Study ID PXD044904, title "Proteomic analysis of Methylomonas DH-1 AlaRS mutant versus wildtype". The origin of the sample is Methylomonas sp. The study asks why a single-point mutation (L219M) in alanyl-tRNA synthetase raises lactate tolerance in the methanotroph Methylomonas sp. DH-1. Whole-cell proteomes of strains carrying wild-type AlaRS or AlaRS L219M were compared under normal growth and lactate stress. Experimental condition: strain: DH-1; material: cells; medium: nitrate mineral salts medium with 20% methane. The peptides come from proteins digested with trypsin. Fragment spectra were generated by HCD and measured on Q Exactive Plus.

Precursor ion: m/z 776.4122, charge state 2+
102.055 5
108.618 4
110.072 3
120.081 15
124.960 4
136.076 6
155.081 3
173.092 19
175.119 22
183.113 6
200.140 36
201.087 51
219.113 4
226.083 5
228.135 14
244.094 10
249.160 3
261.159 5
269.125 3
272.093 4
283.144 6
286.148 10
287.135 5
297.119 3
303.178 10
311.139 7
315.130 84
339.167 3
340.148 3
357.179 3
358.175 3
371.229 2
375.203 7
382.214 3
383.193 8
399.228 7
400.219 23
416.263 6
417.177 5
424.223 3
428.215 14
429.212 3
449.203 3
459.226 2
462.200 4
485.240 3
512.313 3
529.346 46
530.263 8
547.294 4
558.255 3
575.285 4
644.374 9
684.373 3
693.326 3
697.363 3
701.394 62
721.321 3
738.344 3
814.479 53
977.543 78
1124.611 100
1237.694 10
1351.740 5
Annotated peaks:
- 102.055: immonium E
- 120.081: immonium F
- 136.076: immonium Y
- 173.092: a(2)
- 175.119: y(1)
- 200.140: int. NI-CO
- 201.087: b(2)
- 226.083: int. EN-H2O
- 228.135: int. NI
- 244.094: int. EN
- 261.159: int. IF
- 283.144: int. FY-CO
- 286.148: y(2)-NH3
- 287.135: a(3)
- 297.119: b(3)-H2O
- 303.178: y(2)
- 311.139: int. FY
- 315.130: b(3)
- 339.167: int. ENI-H2O
- 357.179: int. ENI
- 375.203: int. NIF
- 400.219: a(4)
- 416.263: y(3)
- 424.223: int. IFY
- 428.215: b(4)
- 449.203: int. YIGD
- 529.346: y(4)
- 558.255: b(5)-NH3
- 575.285: b(5)
- 644.374: y(5)
- 684.373: y(6)-NH3
- 701.394: y(6)
- 721.321: b(6)-NH3
- 738.344: b(6)
- 814.479: y(7)
- 977.543: y(8)
- 1124.611: y(9)
- 1237.694: y(10)
- 1351.740: y(11)
Top hit: AENIFYIGDLIQR (0.99)
Molecular formula: C71H110N18O21 | Mass error: +0.4 ppm | Explained intensity: 89% | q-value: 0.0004 | Measured neutral mass: 1550.810 Da | Order taken from the database: A1-E2